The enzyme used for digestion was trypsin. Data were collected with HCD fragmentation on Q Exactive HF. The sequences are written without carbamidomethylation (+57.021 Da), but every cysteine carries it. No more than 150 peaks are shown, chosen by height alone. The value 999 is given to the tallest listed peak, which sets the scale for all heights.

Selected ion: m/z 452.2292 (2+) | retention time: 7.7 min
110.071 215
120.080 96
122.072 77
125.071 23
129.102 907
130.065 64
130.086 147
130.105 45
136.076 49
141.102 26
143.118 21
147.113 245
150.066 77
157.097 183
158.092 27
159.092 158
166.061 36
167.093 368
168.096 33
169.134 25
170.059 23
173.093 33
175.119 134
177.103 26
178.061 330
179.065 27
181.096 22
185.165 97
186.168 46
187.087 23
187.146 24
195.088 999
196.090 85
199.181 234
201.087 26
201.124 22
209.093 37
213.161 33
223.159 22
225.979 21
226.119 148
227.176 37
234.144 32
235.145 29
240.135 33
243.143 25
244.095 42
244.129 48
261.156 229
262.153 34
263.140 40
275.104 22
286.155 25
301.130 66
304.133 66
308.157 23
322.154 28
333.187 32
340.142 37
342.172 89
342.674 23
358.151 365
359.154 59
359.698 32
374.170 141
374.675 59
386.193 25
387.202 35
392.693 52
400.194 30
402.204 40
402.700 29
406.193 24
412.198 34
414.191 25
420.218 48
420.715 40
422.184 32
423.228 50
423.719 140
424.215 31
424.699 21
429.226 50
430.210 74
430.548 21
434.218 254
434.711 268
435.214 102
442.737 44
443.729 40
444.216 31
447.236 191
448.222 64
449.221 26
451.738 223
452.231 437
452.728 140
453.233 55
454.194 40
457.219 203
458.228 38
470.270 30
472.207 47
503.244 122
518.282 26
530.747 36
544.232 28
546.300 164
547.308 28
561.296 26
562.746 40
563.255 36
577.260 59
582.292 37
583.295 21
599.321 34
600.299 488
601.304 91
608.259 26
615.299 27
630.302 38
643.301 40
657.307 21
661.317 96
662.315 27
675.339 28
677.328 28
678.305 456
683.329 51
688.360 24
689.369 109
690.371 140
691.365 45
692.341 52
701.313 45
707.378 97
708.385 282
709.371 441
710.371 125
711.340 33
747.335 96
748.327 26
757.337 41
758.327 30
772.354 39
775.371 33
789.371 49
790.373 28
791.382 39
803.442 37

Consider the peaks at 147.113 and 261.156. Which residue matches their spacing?
Peak-to-peak difference 114.043; matches asparagine (N), residue mass 114.043.

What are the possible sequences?
#1 GHYVWNK - 0.99

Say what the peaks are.
110.07 imm. H | 129.10 y(1)-H2O | 130.09 y(1)-NH3 | 130.11 y(1)-H2O iso1 | 136.08 imm. Y | 147.11 y(1) | 159.09 imm. W | 167.09 a(2) | 168.10 a(2) iso1 | 195.09 b(2) | 196.09 b(2) iso1 | 243.14 y(2)-H2O | 244.13 y(2)-NH3 | 261.16 y(2) | 322.15 b(5)²⁺ | 340.14 b(3)-H2O | 358.15 b(3) | 359.15 b(3) iso1 | 423.72 y(6)²⁺ | 429.23 y(3)-H2O | 430.21 y(3)-NH3 | 447.24 y(3) | 449.22 internal YVW | 452.23 parent²⁺ | 457.22 b(4) | 546.30 y(4) | 547.31 y(4) iso1 | 643.30 b(5) | 692.34 y(5)-NH3 | 709.37 y(5) | 710.37 y(5) iso1 | 757.34 b(6)